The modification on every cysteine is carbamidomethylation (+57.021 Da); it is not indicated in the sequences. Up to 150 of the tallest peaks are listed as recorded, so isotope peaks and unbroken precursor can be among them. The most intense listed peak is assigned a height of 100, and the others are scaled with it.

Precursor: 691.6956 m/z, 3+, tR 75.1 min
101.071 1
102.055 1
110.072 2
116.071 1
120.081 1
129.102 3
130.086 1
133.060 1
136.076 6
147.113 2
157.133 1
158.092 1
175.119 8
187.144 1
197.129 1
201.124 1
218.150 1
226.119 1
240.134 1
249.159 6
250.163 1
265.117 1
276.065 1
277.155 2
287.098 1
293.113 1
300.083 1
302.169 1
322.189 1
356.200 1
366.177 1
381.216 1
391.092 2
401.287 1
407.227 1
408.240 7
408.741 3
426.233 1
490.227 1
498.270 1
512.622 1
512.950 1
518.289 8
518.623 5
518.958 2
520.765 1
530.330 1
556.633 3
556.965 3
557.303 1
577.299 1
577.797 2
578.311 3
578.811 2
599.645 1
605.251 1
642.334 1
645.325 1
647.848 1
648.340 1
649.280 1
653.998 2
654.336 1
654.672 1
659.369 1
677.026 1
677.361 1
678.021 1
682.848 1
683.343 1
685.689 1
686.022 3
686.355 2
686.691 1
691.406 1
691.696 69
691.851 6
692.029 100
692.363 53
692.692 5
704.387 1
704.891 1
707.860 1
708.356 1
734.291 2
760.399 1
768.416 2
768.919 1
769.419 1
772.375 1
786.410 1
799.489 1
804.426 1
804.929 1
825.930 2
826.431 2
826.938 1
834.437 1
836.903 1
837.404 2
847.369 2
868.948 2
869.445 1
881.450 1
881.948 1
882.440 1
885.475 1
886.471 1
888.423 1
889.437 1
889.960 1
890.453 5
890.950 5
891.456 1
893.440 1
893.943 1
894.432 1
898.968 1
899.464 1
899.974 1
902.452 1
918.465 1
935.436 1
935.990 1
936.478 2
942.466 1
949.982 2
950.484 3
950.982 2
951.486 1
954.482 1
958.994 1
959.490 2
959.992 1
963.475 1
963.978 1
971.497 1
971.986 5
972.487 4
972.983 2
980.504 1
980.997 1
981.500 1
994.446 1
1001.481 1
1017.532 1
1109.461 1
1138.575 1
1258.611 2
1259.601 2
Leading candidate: IYEDQIRPQDREELLR
Certainty: 0.99
Modified residues: none; Molecular formula: C89H145N27O30; Share of listed intensity explained: 80%; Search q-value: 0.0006; Protein match: Band 3 anion transport protein (Slc4a1, P04919); Position in protein: 154-169; Protein's organism: Mus musculus; Order not fixed by the main ion series: D4-Q5, I6-R7, P8-D10
Marked peaks:
m/z 101.071: imm(Q)
m/z 102.055: imm(E)
m/z 136.076: imm(Y)
m/z 158.092: y1-NH3
m/z 175.119: y1
m/z 226.119: int PQ
m/z 249.159: a2
m/z 250.163: a2 iso1
m/z 265.117: int YE-CO
m/z 277.155: b2
m/z 293.113: int YE
m/z 401.287: y3
m/z 408.240: y6^2
m/z 408.741: y6^2 iso1
m/z 530.330: y4
m/z 556.633: y13^3
m/z 556.965: y13^3 iso1
m/z 557.303: y13^3 iso2
m/z 578.311: y9^2
m/z 578.811: y9^2 iso1
m/z 599.645: y14^3
m/z 647.848: y10-NH3^2
m/z 649.280: b5
m/z 653.998: y15^3
m/z 654.336: y15^3 iso1
m/z 654.672: y15^3 iso2
m/z 659.369: y5
m/z 685.689: precursor-H2O^3
m/z 686.022: precursor-NH3^3
m/z 686.355: precursor-NH3^3 iso1
m/z 686.691: precursor-NH3^3 iso2
m/z 691.696: precursor^3
m/z 692.029: precursor^3 iso1
m/z 692.363: precursor^3 iso2
m/z 692.692: precursor^3 iso3
m/z 704.387: y11-NH3^2
m/z 704.891: y11-NH3^2 iso1
m/z 707.860: b11^2
m/z 708.356: b11^2 iso1
m/z 768.416: y12-NH3^2
m/z 768.919: y12-NH3^2 iso1
m/z 769.419: y12-NH3^2 iso2
m/z 772.375: b12^2
m/z 825.930: y13-NH3^2
m/z 826.431: y13-NH3^2 iso1
m/z 826.938: y13-NH3^2 iso2
m/z 834.437: y13^2
m/z 836.903: b13^2
m/z 837.404: b13^2 iso1
m/z 889.960: y14-H2O^2
m/z 890.453: y14-NH3^2
m/z 890.950: y14-NH3^2 iso1
m/z 891.456: y14-NH3^2 iso2
m/z 893.440: b14^2
m/z 893.943: b14^2 iso1
m/z 898.968: y14^2
m/z 899.464: y14^2 iso1
m/z 899.974: y14^2 iso2
m/z 918.465: b7
m/z 949.982: b15^2
m/z 950.484: b15^2 iso1
m/z 950.982: b15^2 iso2
m/z 951.486: b15^2 iso3
m/z 971.497: y15-H2O^2
m/z 971.986: y15-NH3^2
m/z 972.487: y15-NH3^2 iso1
m/z 972.983: y15-NH3^2 iso2
m/z 980.504: y15^2
m/z 980.997: y15^2 iso1
m/z 981.500: y15^2 iso2
m/z 1138.575: y9-NH3
m/z 1258.611: b10

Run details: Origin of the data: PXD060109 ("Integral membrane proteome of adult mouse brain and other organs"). Source species: Mus musculus. Experimental condition: genotype: wild type; material: spleen; extract: integral membrane fraction (carbonate-extracted); time: adult. The protein sample was treated with trypsin for digestion.